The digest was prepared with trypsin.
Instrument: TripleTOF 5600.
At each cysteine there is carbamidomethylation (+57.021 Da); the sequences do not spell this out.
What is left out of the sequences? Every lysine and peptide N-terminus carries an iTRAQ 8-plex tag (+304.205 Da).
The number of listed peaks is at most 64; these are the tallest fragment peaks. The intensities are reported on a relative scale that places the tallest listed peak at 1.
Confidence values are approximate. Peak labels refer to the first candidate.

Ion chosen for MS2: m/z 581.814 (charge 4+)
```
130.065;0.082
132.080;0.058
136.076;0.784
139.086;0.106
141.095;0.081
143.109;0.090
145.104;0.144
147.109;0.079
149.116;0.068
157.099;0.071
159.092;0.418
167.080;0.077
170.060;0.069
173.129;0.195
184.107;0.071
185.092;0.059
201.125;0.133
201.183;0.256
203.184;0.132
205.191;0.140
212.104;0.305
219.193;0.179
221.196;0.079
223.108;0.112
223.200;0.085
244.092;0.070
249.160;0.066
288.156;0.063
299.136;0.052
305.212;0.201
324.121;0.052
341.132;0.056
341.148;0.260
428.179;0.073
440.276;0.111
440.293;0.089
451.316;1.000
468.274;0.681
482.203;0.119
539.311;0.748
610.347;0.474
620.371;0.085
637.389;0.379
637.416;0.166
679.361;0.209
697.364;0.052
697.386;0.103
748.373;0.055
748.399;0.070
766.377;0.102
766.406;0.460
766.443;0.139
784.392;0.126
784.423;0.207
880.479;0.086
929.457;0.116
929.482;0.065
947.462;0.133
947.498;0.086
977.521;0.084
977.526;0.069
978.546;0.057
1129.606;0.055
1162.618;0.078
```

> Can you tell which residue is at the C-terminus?
Lysine, symbol K.

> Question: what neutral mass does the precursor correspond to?
Using (m/z − 1.00728) × 4, the mass is 2323.227 Da.

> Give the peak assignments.
136.076 [imm(Y)], 159.092 [imm(W)], 167.080 [internal-SP-H2O], 173.129 [internal-LS-CO], 184.107 [internal-PN-CO], 185.092 [internal-SP], 201.125 [internal-LS], 212.104 [internal-PN], 244.092 [internal-NE], 288.156 [internal-SLS], 299.136 [internal-SPN], 305.212 [tag ion], 428.179 [internal-SPNE], 440.276 [a1], 451.316 [y1], 468.274 [b1], 539.311 [b2], 610.347 [b3], 620.371 [y2-NH3], 637.389 [y2], 679.361 [b4-H2O], 697.386 [b4], 766.406 [b5-H2O], 766.443 [y3], 784.423 [b5], 880.479 [y4], 929.457 [b6-H2O], 947.462 [b6], 977.526 [y5], 1162.618 [parent++]

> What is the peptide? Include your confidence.
YAASSYLSLSPNEWK - secure, 99%

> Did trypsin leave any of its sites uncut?
No missed cleavages.

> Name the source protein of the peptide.
Ig-like domain-containing protein (A0ABI7XRD6), residues 66 to 80; it is shared, with other genes numbering 17.

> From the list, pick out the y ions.
y1, y2, y3, y4 and y5.